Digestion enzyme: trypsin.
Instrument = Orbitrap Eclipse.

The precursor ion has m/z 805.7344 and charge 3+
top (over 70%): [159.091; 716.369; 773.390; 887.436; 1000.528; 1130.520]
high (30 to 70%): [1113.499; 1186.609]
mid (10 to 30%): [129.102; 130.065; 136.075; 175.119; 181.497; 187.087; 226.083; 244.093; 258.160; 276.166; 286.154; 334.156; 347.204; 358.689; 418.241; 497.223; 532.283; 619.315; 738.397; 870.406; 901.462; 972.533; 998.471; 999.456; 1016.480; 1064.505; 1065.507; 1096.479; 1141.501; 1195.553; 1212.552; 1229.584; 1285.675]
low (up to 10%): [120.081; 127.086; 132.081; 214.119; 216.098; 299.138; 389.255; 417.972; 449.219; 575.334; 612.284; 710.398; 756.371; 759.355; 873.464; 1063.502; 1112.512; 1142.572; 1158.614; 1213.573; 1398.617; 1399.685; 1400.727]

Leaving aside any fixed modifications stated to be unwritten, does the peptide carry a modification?
The answer is no.

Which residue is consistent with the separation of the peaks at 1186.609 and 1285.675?
The match is valine (V): gap 99.066, residue mass 99.068.

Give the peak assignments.
175.12: y1, 276.17: y2, 347.20: y3, 418.24: y4, 532.28: y5, 619.32: y6, 716.37: y7, 358.69: y7^2, 773.39: y8, 887.44: y9, 1016.48: y10, 1130.52: y11, 1229.58: y12, 389.26: b3, 575.33: b4, 738.40: b5, 901.46: b6, 1000.53: b7, 1186.61: b8, 1285.68: b9, 870.41: y9-NH3, 998.47: y10-H2O, 999.46: y10-NH3, 1112.51: y11-H2O, 1113.50: y11-NH3, 1212.55: y12-NH3, 710.40: a5, 873.46: a6, 972.53: a7, 1158.61: a8, 214.12: int. VN, 216.10: int. NE-CO, 226.08: int. NE-H2O, 244.09: int. NE, 258.16: int. VW-CO, 286.15: int. VW, 334.16: int. FW, 449.22: int. YVW, 612.28: int. WYYV, 120.08: Imm-F, 136.08: Imm-Y, 159.09: Imm-W

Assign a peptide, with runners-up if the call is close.
KLFWYYVWVNENGPSNAATR 0.99

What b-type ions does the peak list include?
b3, b4, b5, b6, b7, b8 and b9.